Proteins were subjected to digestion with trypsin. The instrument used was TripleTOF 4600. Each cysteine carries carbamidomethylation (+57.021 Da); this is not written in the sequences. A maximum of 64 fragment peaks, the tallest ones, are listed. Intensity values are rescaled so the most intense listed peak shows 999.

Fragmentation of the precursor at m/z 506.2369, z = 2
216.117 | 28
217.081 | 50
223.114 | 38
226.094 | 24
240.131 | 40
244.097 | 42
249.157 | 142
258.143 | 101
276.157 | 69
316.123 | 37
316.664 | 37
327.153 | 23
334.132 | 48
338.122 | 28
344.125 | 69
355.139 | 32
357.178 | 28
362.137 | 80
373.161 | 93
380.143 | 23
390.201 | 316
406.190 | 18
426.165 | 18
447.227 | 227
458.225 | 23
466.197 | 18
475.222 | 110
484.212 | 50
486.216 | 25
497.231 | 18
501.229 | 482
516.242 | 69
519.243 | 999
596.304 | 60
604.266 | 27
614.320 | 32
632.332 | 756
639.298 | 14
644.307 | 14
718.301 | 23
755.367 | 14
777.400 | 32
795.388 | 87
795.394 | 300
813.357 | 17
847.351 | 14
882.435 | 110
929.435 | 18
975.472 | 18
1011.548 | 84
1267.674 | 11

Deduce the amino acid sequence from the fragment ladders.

Precursor (2+) at m/z 506.2369: neutral mass 1010.459 Da.

With water plus a proton (19.018) as the starting point, the y ladder from the C-terminus reads:
y2 276.157: +257.139 = possibly E + K, or R + T (order not shown)
y3 390.201: +114.044 = N
y4 519.243: +129.042 = E
y5 632.332: +113.089 = L/I
y6 795.388: +163.056 = Y
y7 882.435: +87.047 = S
End of the y ladder to MH+: 129.03 = E

b series from the N-terminal end, starting value H+ (1.007):
b2 217.081: +216.074 = possibly D + T, or E + S (order not shown)
b3 380.143: +163.062 = Y

Combined: ESYLEN[257.139 Da]. These steps give only the mass of each gap. L = Leu or Ile.

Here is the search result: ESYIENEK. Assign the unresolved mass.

257.139 = EK (calculated 257.138)
Whole peptide: calculated 1010.456 Da, measured 1010.459.

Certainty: very high
Marked peaks:
217.081,b2
258.143,y2-H2O
276.157,y2
316.664,y5++
357.178,internal IEN
362.137,b3-H2O
380.143,b3
390.201,y3
475.222,b4-H2O
497.231,parent-H2O++
501.229,y4-H2O
519.243,y4
604.266,b5-H2O
614.320,y5-H2O
632.332,y5
718.301,b6-H2O
795.388,y6
847.351,b7-H2O
882.435,y7